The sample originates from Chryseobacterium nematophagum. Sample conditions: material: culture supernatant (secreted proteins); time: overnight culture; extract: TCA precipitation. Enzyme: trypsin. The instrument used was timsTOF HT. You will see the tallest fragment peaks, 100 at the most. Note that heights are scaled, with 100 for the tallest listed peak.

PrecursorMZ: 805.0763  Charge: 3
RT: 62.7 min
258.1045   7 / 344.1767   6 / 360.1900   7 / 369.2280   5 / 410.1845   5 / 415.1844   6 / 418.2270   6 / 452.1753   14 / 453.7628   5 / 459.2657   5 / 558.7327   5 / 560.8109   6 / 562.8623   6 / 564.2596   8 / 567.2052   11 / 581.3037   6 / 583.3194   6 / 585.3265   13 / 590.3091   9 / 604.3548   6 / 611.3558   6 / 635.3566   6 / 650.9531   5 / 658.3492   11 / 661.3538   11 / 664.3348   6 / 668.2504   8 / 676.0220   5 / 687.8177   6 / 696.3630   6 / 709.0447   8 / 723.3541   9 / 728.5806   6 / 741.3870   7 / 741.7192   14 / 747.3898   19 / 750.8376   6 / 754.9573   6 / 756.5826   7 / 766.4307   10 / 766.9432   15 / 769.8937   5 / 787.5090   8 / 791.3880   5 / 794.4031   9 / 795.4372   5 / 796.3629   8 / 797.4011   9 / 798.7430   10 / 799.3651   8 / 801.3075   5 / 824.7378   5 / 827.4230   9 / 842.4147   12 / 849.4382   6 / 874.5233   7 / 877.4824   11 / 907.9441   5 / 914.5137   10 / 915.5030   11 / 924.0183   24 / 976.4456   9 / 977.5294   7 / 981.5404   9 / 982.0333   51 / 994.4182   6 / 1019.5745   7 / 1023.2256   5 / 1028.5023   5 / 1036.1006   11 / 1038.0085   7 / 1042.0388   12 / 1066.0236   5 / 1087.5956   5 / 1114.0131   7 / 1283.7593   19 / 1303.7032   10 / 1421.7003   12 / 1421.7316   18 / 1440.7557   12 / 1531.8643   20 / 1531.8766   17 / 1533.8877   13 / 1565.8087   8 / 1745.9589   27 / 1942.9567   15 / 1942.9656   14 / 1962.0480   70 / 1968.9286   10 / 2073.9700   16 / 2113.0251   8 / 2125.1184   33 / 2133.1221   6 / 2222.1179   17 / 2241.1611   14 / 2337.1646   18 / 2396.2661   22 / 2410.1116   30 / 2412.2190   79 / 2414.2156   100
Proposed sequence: SSNYDTDVFTPLIAKVEELSGK (0.90)
Mods: none; Mass error: +0.4 ppm; Intensity explained: 22%; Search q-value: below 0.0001; Protein match: Alanine--tRNA ligase (alaS, A0A3M7TJX7); Location: 250-271; Organism: Chryseobacterium nematophagum; Neutral mass: 2412.207 Da; Order not fixed by the main ion series: S1-N3, D7-V8, F9-T10, P11-K22
Assigned peaks: 1283.7593 is y12, 1531.8766 is y14, 766.4307 is y14^2+, 1745.9589 is y16, 924.0183 is y17^2+, 1962.0480 is y18, 981.5404 is y18^2+, 2125.1184 is y19, 709.0447 is y19^3+, 452.1753 is b4, 567.2052 is b5, 668.2504 is b6, 915.5030 is y17-17^2+, 2222.1179 is y20-17